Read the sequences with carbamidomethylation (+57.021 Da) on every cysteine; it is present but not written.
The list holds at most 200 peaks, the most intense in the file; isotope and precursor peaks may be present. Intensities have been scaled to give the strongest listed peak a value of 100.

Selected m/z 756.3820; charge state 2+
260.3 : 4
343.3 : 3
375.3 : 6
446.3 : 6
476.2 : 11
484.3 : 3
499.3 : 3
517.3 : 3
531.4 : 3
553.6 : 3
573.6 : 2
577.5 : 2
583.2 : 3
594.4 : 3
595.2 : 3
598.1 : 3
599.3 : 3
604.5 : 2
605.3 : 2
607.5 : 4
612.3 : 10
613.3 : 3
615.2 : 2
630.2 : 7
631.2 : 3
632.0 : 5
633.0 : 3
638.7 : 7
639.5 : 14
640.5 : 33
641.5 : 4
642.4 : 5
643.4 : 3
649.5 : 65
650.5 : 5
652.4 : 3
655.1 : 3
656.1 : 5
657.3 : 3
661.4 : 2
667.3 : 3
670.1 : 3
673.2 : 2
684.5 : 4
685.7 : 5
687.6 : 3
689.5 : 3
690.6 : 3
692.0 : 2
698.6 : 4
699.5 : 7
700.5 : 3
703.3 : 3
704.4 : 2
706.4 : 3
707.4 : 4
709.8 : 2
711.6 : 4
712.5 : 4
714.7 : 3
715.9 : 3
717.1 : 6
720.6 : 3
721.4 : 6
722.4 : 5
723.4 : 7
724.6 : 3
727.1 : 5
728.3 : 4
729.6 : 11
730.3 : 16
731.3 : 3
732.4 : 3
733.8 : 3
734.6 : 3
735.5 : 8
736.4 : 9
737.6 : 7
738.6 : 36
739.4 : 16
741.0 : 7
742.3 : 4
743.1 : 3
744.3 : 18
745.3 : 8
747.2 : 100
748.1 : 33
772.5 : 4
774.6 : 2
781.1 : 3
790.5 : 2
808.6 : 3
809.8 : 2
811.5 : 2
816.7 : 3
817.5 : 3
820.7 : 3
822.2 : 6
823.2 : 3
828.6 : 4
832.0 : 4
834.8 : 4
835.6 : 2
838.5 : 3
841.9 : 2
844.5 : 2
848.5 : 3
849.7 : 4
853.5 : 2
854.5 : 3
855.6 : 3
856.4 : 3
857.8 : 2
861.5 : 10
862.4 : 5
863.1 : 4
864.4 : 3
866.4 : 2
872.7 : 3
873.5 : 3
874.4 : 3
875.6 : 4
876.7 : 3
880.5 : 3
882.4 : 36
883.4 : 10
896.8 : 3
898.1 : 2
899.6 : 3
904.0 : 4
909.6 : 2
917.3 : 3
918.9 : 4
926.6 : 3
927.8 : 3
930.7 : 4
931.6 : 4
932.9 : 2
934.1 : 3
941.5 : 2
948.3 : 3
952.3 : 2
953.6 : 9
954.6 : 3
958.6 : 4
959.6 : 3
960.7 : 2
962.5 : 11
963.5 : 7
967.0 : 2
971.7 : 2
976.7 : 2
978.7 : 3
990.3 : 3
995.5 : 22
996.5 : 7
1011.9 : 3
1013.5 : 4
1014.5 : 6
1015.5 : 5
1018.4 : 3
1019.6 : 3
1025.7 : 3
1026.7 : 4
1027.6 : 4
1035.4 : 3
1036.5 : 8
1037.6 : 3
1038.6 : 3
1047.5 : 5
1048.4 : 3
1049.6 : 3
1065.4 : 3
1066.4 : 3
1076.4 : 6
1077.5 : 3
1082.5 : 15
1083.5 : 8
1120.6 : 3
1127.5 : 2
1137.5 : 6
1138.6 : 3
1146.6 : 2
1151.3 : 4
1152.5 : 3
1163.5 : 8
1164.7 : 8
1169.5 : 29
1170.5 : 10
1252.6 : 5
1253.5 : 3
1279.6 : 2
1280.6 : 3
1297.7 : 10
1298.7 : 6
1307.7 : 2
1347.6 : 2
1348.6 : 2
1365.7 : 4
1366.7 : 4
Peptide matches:
1. TLQSSLENYTDLK (prob. 0.99)
Modified residues: none | Share of listed intensity explained: 39% | Bonds covered: 10 of 12 | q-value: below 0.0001 | Order not shown by the fragments: T1-L2, E7-N8
Identified fragments: 260.3 y2, 343.3 b3, 476.2 y4, 499.3 b5-H2O, 517.3 b5, 612.3 b6-H2O, 639.5 y5, 640.5 y11-H2O(2+), 649.5 y11(2+), 736.4 y6-NH3, 742.3 b7-NH3, 747.2 precursor-H2O(2+), 856.4 b8-NH3, 873.5 b8, 882.4 y7, 883.4 y7 M+1, 995.5 y8, 996.5 y8 M+1, 1018.4 b9-H2O, 1036.5 b9, 1037.6 b9 M+1, 1082.5 y9, 1083.5 y9 M+1, 1137.5 b10, 1138.6 b10 M+1, 1169.5 y10, 1170.5 y10 M+1, 1252.6 b11, 1253.5 b11 M+1, 1279.6 y11-H2O, 1297.7 y11, 1298.7 y11 M+1, 1348.6 b12-NH3, 1365.7 b12, 1366.7 b12 M+1

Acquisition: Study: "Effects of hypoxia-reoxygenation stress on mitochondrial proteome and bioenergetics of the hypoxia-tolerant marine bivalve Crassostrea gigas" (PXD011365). Derived from Magallana gigas. Conditions of this sample: material: gill mitochondria; extract: phosphoprotein-enriched mitochondrial proteins. The protease here was trypsin. Fragment m/z values are accurate only to about 0.5.